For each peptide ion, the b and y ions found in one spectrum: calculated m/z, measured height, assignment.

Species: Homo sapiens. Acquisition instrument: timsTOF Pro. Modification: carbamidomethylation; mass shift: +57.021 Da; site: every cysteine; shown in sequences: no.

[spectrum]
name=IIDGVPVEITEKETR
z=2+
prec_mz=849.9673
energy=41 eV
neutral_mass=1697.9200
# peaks
227.175/29% b2|276.167/28% y2|342.202/13% b3|399.224/56% b4|498.292/24% b5|533.304/13% y4|662.347/15% y5|763.394/23% y6|876.479/13% y7|1005.521/31% y8|
1104.589/37% y9|1201.642/100% y10|1300.711/13% y11|1472.759/17% y13

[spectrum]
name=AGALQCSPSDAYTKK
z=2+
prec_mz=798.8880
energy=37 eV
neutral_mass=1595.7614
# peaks
200.103/64% b3|275.208/73% y2|313.187/37% b4|376.255/100% y3|441.246/64% b5|601.276/63% b6|610.356/52% y5|688.308/27% b7|725.383/11% y6|812.415/37% y7|
872.393/22% b9|909.468/61% y8|987.420/67% b10|996.500/42% y9|1156.530/66% y10|1284.589/22% y11|1322.568/11% b13|1397.673/11% y12

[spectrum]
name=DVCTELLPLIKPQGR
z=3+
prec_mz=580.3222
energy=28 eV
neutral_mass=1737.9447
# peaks
375.133/41% b3|454.787/100% y8++|457.252/60% y4|476.181/23% b4|511.329/59% y9++|567.872/19% y10++|585.347/9% y5|605.224/21% b5|632.393/96% y11++|682.917/22% y12++|
698.431/21% y6|762.932/40% y13++|908.568/79% y8|1021.652/9% y9|1134.736/19% y10

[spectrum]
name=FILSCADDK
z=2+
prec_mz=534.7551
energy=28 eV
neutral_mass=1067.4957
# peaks
448.204/96% y4|608.234/63% y5|695.266/12% y6|808.351/100% y7|921.435/34% y8

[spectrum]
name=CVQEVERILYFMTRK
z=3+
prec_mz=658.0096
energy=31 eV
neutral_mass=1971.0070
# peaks
147.113/100% y1|517.208/46% b4|616.276/54% b5|678.876/51% y10++|682.370/46% y5|728.411/86% y11++|792.932/46% y12++|845.434/28% y6|856.961/91% y13++|958.518/30% y7|
1356.746/47% y10

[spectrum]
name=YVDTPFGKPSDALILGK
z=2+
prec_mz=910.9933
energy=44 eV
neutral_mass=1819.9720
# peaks
263.139/41% b2|317.218/46% y3|378.166/29% b3|430.302/100% y4|479.214/36% b4|543.386/65% y5|576.266/68% b5|614.424/27% y6|723.335/33% b6|780.356/22% b7|
816.483/36% y8|908.451/33% b8|913.535/40% y9|1041.630/47% y10|1098.652/32% y11|1207.563/19% b11|1245.720/24% y12|1278.600/25% b12|1342.773/59% y13|1391.684/22% b13|
1504.768/9% b14|1558.848/54% y15|1617.852/27% b15|1674.874/28% b16

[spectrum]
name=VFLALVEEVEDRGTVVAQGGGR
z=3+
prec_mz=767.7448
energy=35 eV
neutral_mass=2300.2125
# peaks
360.228/70% b3|431.265/44% b4|529.297/98% y11++|544.349/30% b5|545.279/86% y6|643.418/32% b6|644.347/59% y7|844.464/17% y9|879.442/73% y17++|901.485/75% y10|
935.984/32% y18++|971.503/100% y19++|1028.045/14% y20++

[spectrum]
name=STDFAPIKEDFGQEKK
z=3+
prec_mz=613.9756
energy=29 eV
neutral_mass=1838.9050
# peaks
304.114/62% b3|368.703/78% y6++|451.182/100% b4|532.309/10% y4|554.785/66% y9++|589.330/60% y5|659.854/38% y11++|695.372/76% y12++|768.906/78% y13++|826.420/63% y14++|
851.426/10% y7|876.944/34% y15++|980.468/21% y8|989.494/21% b9|1108.563/20% y9|1221.647/22% y10|1318.700/59% y11